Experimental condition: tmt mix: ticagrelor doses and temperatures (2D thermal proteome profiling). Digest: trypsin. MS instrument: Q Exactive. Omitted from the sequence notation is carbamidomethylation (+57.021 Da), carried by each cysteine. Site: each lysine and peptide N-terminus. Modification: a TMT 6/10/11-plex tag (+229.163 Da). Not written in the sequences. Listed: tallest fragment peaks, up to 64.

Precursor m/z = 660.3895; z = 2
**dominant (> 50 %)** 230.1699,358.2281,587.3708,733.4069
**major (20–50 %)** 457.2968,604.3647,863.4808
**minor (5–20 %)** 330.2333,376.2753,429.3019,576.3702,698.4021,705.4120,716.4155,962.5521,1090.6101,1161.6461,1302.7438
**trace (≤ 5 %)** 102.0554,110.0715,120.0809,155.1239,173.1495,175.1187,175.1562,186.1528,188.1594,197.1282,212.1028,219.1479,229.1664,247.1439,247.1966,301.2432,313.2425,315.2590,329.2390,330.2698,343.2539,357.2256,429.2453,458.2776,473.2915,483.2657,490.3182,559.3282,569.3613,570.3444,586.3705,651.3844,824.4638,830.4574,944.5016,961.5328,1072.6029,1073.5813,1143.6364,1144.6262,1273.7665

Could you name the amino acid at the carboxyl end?
K, lysine.

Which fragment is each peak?
y1 +K	376.2753
y2 +N	490.3182
y3 +P	587.3708
y4 +E	716.4155
y5 +F	863.4808
y6 +V	962.5521
b1 +Q	358.2281
b2 +V	457.2968
b3 +F	604.3647
b4 +E	733.4069
b5 +P	830.4574
b6 +N	944.5016
y2-NH3	473.2915
y3-H2O	569.3613
y3-NH3	570.3444
y4-H2O	698.4021
a1	330.2333
a2	429.3019
a3	576.3702
a4	705.4120
precursor-H2O++	651.3844
internal PN	212.1028
internal VF-CO	219.1479
internal VF	247.1439
imm. E	102.0554
imm. F	120.0809
cleaved tag	230.1699

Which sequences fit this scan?
QVFEPNK
Probability: 0.99

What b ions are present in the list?
b1, b2, b3, b4, b5 and b6.

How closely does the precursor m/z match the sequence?
The mass error is -0.5 ppm, as the calculated m/z is 660.3898.